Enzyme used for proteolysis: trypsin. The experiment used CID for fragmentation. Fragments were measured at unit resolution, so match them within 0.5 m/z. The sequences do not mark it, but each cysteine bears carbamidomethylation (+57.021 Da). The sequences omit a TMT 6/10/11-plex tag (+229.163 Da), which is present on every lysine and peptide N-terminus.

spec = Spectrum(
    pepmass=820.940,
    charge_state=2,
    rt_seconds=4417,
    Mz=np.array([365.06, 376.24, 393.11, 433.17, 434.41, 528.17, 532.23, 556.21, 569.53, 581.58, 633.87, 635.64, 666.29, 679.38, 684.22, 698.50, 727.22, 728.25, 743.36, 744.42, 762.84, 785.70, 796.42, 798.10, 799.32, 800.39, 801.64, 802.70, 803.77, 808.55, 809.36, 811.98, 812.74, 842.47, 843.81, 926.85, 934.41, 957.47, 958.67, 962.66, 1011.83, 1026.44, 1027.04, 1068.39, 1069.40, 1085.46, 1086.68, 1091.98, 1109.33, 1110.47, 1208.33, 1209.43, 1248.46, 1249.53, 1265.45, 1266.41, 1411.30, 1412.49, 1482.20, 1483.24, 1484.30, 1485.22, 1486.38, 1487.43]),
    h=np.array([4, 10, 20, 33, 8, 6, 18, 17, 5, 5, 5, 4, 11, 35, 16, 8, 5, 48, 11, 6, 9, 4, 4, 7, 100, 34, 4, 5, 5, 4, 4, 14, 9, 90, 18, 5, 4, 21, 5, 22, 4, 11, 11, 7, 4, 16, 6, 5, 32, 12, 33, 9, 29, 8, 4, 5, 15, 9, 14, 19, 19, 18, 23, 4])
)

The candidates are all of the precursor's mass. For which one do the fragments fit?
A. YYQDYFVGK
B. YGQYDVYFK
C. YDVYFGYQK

Answer: A
Matched fragment ions of the b and y series: 16 for A, 6 for B and 4 for C.

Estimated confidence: very high, 99%
Fragment assignments: 799.32 b4, 842.47 y5, 679.38 y4, 800.39 b4 M+1, 1208.33 b7, 433.17 y2, 1109.33 b6, 1248.46 y8 or b8-17, 957.47 y6, 393.11 b1, 532.23 y3, 556.21 b2, 1085.46 y7, 684.22 b3, 811.98 parent-18^2, 1110.47 b6 M+1, 666.29 b3-18, 376.24 y1, 1209.43 b7 M+1, 1068.39 y7-17, 528.17 a2, 934.41 a5, 365.06 a1, 1069.40 y7-17 M+1, 1265.45 b8